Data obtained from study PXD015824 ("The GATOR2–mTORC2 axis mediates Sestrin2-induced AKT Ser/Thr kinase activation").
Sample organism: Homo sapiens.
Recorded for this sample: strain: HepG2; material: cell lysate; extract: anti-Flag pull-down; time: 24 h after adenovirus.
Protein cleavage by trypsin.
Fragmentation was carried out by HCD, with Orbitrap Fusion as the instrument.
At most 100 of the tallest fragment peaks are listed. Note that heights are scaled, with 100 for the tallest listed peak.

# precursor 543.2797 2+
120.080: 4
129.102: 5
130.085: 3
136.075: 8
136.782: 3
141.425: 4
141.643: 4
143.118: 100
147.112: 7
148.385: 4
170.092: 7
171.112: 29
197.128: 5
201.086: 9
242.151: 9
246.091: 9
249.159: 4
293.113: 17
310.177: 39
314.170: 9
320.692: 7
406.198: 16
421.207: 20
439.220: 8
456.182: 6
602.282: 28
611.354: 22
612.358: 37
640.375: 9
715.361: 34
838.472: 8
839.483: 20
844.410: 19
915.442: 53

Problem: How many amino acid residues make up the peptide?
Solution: Residues: 9.

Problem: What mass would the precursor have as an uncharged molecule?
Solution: 1084.545 Da, which is the difference m/z − 1.00728 multiplied by 2.

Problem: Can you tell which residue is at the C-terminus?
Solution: Lysine, i.e. K.

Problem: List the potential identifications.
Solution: GLAELYEYK
How sure: 0.99
Other contenders: none close

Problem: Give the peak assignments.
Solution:
129.102,y1-H2O
130.085,y1-NH3
136.075,Y immonium
143.118,a2
147.112,y1
171.112,b2
201.086,int(AE)
242.151,b3
293.113,int(YE)
310.177,y2
314.170,int(LAE)
406.198,int(ELY)
421.207,y3-H2O
439.220,y3
602.282,y4
715.361,y5
844.410,y6
915.442,y7

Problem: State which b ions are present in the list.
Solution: b2 and b3.

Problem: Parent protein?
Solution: Cytoskeleton-associated protein 5 (CKAP5, Q14008), residues 1849 to 1857.

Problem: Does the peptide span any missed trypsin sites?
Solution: No, none.